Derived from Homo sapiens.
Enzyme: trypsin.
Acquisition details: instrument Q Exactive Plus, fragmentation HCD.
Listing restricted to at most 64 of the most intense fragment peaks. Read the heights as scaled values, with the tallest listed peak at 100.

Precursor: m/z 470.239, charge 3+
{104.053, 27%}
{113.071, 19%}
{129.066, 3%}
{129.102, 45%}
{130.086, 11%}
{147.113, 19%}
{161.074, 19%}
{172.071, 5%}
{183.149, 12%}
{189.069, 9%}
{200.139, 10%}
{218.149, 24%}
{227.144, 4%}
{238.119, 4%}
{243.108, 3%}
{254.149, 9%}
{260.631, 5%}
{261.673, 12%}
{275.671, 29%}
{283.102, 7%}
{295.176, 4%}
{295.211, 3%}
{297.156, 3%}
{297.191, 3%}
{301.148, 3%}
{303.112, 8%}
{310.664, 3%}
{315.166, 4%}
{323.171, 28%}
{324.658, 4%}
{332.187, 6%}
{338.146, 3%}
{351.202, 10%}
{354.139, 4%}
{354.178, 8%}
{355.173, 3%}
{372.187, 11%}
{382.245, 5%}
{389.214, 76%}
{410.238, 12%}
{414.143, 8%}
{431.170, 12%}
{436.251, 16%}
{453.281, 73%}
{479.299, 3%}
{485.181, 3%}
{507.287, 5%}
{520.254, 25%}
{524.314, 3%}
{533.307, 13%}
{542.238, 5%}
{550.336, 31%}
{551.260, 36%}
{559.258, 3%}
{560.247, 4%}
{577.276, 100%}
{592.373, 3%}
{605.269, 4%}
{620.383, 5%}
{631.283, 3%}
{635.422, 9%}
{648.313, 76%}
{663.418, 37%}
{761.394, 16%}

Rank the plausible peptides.
AKLS[Phospho]APLAGMGNAK
Probability: 99%

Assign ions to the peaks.
imm M	104.053
internal AG	129.066
y1-H2O	129.102
y1-NH3	130.086
y1	147.113
internal GM-CO	161.074
internal GN	172.071
internal GM	189.069
b2	200.139
y2	218.149
b5-H3PO4++	227.144
internal GNA	243.108
y5++	260.631
b6-H3PO4++	275.671
b3-H2O	295.211
internal MGN	303.112
y3-NH3	315.166
b6++	324.658
y4-NH3	372.187
b4-H3PO4	382.245
y4	389.214
b5-H3PO4	453.281
y5	520.254
b6-H3PO4	550.336
b5	551.260
y6-NH3	560.247
y6	577.276
b6-NH3	631.283
b6	648.313
b7-H3PO4	663.418
b7	761.394

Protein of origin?
CLIP-associating protein 2 (CLASP2, O75122), residues 427 to 440.

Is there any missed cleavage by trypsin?
Missed cleavages: 1; C-terminal to K2.